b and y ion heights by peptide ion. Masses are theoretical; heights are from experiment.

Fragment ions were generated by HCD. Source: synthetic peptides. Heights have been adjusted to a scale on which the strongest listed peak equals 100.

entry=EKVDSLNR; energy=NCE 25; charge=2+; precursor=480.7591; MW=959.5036
703.373,100(y6)  604.305,58(y5)  489.278,26(y4)  416.238,18(y7++)  357.213,17(b3)  258.145,12(b2)  175.119,8(y1)  402.246,6(y3)  289.162,5(y2)

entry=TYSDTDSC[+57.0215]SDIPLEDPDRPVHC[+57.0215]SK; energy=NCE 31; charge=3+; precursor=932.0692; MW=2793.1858
775.375,100(y13++)  1095.536,92(y9)  1549.743,55(y13)  265.118,52(b2)  932.947,43(y16++)  548.272,35(y9++)  831.917,32(y14++)  394.175,30(y3)  883.457,27(y7)  1056.478,27(y18++)
1265.545,22(y22++)  531.234,20(y4)  727.356,18(y6)  1012.962,15(y17++)  1210.563,15(y10)  1113.991,12(y19++)  1164.515,12(y20++)  352.150,10(b3)  605.785,10(y10++)  442.232,8(y7++)
467.177,8(b4)  670.307,8(y11++)  889.431,8(y15++)  1222.029,8(y21++)  1339.606,8(y11)  234.145,5(y2)  266.121,5(y4++)  1662.827,5(y14)  147.113,2(y1)  568.225,2(b5)
726.849,2(y12++)  1452.690,2(y12)

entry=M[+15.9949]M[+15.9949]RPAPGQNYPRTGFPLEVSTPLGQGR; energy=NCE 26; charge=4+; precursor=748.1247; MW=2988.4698
627.357,100(y6)  868.903,83(b15++)  1038.493,58(b18++)  973.972,38(b17++)  815.437,35(y8)  314.182,33(y6++)  728.405,16(y7)  417.220,15(y4)  579.605,11(b15+++)  1088.027,11(b19++)
692.664,10(b18+++)  914.505,9(y9)  364.706,8(y7++)  589.758,8(b10++)  1182.067,8(b21++)  530.305,7(y5)  508.226,6(b9++)  1043.548,6(y10)  611.956,5(b16+++)  649.650,5(b17+++)
795.369,5(b14++)  175.119,3(y1)  754.698,3(b20+++)  1131.543,3(b20++)  232.140,2(y2)  360.199,2(y3)  451.205,2(b8++)  619.269,2(b5)  906.492,2(y17++)  457.756,1(y9++)
901.402,1(b8)  1178.508,1(b10)

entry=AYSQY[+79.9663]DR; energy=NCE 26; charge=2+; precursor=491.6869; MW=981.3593
748.266,100(y5)  235.108,24(b2)  374.637,19(y5++)  175.119,14(y1)  533.176,14(y3)  661.234,13(y4)  456.168,12(y6++)  322.140,3(b3)

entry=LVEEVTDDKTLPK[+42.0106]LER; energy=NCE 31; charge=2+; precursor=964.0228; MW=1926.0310
1357.732,100(y11)  684.404,91(y5)  898.536,59(y7)  857.947,49(y14++)  471.245,46(b4)  1026.631,46(y8)  1141.658,45(y9)  1256.684,42(y10)  213.160,35(b2)  342.202,28(b3)
797.488,28(y6)  1456.801,24(y12)  728.904,21(y12++)  793.425,18(y13++)  907.481,18(y15++)  175.119,17(y1)  679.370,17(y11++)  1130.558,11(b10)  1714.886,11(y14)  570.313,10(b5)
1585.843,10(y13)  571.332,8(y9++)  1243.642,8(b11)  304.162,7(y2)  417.246,7(y3)  901.415,3(b8)  1340.694,3(b12)  671.361,2(b6)  1029.510,2(b9)

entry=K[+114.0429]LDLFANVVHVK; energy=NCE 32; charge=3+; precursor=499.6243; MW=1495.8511
584.340,100(b4)  482.309,91(y4)  695.420,87(y6)  731.409,72(b5)  766.457,65(y7)  383.240,54(y3)  581.377,49(y5)  471.256,38(b3)  802.446,32(b6)  916.489,22(b7)
246.181,17(y2)  913.525,16(y8)  147.113,12(y1)  356.229,10(b2)  383.732,10(y7++)  457.266,10(y8++)  348.214,9(y6++)  291.192,5(y5++)  1141.636,4(y10)  192.124,3(y3++)
241.658,3(y4++)  571.322,3(y10++)  626.346,3(b10++)  627.864,3(y11++)  401.727,2(b6++)  458.748,2(b7++)  508.282,2(b8++)  1015.557,2(b8)  1026.609,2(y9)  1114.625,2(b9)

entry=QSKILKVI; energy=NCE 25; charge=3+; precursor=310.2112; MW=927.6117
359.265,100(y3)  132.102,67(y1)  472.349,54(y4)  344.193,52(b3)  399.266,50(b7++)  231.170,35(y2)  585.433,11(y5)  349.732,7(b6++)  357.268,7(y6++)  570.361,7(b5)
236.678,6(y4++)  400.784,6(y7++)

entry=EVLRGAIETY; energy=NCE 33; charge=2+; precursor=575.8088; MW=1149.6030
868.489,100(b8)  182.081,71(y1)  283.129,46(y2)  739.446,45(b7)  969.536,28(b9)  626.362,19(b6)  922.499,13(y8)  498.303,6(b4)  229.118,4(b2)  809.415,4(y7)
485.272,2(b9++)

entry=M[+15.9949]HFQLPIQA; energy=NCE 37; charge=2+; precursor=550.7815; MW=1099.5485
673.313,100(b5)  560.229,63(b4)  285.102,27(b2)  432.170,27(b3)  218.114,21(y2)  385.686,7(b6++)  883.449,7(b7)  280.618,6(b4++)  428.250,5(y4)  770.365,5(b6)
337.160,4(b5++)